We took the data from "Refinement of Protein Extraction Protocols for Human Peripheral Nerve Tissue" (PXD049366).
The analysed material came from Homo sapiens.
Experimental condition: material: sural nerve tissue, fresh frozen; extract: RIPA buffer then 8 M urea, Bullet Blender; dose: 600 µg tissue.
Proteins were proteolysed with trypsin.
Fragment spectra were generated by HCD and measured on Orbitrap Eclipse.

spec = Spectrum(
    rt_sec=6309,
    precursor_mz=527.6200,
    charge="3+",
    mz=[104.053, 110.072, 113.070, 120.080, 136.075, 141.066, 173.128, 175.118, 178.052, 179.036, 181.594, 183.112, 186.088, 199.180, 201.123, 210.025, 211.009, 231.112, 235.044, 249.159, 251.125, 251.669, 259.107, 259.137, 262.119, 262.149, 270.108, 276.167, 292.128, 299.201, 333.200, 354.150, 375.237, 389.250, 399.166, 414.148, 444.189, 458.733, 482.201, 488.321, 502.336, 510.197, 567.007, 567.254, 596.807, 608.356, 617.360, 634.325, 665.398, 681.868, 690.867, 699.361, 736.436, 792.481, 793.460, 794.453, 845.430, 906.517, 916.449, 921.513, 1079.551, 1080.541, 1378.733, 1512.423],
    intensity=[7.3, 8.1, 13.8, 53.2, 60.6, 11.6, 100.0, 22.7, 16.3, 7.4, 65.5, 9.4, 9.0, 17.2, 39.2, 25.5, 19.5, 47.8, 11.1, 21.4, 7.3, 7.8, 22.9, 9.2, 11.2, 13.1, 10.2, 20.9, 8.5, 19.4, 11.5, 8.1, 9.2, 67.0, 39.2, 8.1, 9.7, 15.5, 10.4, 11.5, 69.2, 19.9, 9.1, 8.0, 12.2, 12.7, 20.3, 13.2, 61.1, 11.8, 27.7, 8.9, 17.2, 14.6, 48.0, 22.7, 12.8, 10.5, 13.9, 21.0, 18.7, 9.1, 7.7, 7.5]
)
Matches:
#1 SIIGMGTGAGAYILTR 0.99
Modified residues: none
Backbone bonds with an ion: 10 of 15
Protein: Protein NDRG1 (NDRG1, Q92597)
Organism: Homo sapiens
Ions assigned: 175.118 = y1; 276.167 = y2; 389.250 = y3; 502.336 = y4; 251.669 = y4++; 665.398 = y5; 333.200 = y5++; 736.436 = y6; 793.460 = y7; 921.513 = y9; 634.325 = y13++; 690.867 = y14++; 201.123 = b2; 845.430 = b10; 916.449 = b11; 259.137 = y2-NH3; 596.807 = y12-H2O++; 681.868 = y14-H2O++; 183.112 = b2-H2O; 173.128 = a2; 186.088 = GAG internal; 292.128 = GAY internal; 104.053 = immonium M; 136.075 = immonium Y